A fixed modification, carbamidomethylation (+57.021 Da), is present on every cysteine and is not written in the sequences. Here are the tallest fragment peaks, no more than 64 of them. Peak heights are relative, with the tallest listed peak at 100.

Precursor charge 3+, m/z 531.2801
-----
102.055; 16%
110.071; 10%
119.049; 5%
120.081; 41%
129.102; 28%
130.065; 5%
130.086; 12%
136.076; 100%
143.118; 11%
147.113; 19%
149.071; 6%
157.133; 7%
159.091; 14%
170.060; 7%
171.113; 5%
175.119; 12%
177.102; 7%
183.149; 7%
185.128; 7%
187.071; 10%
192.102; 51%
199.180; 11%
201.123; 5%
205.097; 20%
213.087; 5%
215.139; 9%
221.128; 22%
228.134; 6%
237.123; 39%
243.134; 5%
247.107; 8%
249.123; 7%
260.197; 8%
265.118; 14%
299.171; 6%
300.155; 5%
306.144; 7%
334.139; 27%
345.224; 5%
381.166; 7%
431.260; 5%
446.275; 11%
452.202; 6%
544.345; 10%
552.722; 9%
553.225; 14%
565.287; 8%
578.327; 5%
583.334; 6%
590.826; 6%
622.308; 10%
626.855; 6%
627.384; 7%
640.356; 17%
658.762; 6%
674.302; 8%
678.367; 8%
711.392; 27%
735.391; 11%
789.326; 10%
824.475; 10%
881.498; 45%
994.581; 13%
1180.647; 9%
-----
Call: YTFGEIGLAGHWIK, firm
Mods: none | Formula: C77H110N18O19 | Monoisotopic mass: 1590.8195 Da | Intensity explained: 72% | Bond coverage: 11 of 13 | Order taken from the database: Y1-T2, G4-E5
Explained peaks: 136.076 -> Imm-Y | 881.498 -> y8 | 120.081 -> Imm-F | 237.123 -> a2 | 129.102 -> y1-H2O | 334.139 -> int FGE | 711.392 -> y6 | 221.128 -> int TF-CO | 205.097 -> int FG | 147.113 -> y1 | 640.356 -> y5 | 102.055 -> Imm-E | 265.118 -> b2 | 159.091 -> Imm-W | 994.581 -> y9 | 130.086 -> y1-NH3 | 143.118 -> int IG-CO | 446.275 -> y3 | 187.071 -> int GE | 110.071 -> Imm-H | 824.475 -> y7 | 1180.647 -> y11 | 215.139 -> int EI-CO | 260.197 -> y2 | 247.107 -> b2-H2O | 249.123 -> int TF | 306.144 -> int TFG | 157.133 -> int LA-CO | 381.166 -> int GHW | 177.102 -> int FG-CO | 185.128 -> int LA | 590.826 -> y11++ | 452.202 -> int AGHW | 583.334 -> y4 | 299.171 -> int GLAG | 300.155 -> int GEI | 171.113 -> int IG | 243.134 -> int EI

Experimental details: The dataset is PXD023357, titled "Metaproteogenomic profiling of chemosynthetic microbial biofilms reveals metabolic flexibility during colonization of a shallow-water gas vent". Sample conditions: organism: microbial mat metagenome (Epsilon- and Gammaproteobacteria); material: filamentous microbial biofilm; setting: shallow-water marine gas vent, about 3 m depth; extract: total protein, Laemmli buffer and urea, in-gel trypsin digest; method: label-free nanoLC-MS/MS, C18, Q Exactive HF, data-dependent acquisition. For digestion, trypsin was used.